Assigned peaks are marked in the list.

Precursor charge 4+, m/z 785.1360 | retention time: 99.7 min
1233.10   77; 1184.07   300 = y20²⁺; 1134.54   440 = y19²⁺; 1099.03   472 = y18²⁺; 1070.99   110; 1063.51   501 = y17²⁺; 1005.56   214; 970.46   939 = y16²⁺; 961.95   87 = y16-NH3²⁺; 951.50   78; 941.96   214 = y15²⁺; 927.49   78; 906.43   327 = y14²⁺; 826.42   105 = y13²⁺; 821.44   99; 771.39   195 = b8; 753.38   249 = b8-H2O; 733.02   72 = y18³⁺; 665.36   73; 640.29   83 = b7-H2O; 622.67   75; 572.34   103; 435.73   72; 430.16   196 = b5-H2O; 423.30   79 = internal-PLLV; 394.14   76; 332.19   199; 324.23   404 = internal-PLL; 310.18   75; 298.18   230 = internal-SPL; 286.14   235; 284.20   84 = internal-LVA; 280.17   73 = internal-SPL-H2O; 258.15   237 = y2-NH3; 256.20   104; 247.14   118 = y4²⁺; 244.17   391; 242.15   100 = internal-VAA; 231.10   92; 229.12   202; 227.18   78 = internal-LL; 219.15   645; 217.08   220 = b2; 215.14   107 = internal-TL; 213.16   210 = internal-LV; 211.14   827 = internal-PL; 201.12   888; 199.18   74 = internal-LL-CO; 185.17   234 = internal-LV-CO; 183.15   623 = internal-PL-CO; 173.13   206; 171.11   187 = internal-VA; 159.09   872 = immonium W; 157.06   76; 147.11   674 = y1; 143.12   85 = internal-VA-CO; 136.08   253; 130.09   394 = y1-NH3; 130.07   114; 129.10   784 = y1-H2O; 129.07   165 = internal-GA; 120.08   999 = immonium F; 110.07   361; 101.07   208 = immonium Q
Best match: TN[Deamidated]GSSPLLVAAWGAC[Carbamidomethyl]TLTREC[Carbamidomethyl]NRQAFQK
Match confidence: 0.90
Modifications: deamidation on N2, carbamidomethylation on C15 and carbamidomethylation on C21
Elemental formula: C133H213N41O43S2
Calculated monoisotopic mass: 3136.5182 Da
Matched intensity: 71%
Bonds covered: 11 of 27
Source protein: ATP-dependent (S)-NAD(P)H-hydrate dehydratase (Naxd, Q9CZ42)
Residues the ladder does not order: T1-N2, G3-L8, T16-Q24, A25-Q27

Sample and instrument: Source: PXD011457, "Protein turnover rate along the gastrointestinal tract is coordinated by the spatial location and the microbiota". Taxonomy: Mus musculus. Experimental condition: fraction: SAX fraction pH 3. Cleavage enzyme: trypsin. The peptide ions were fragmented by HCD.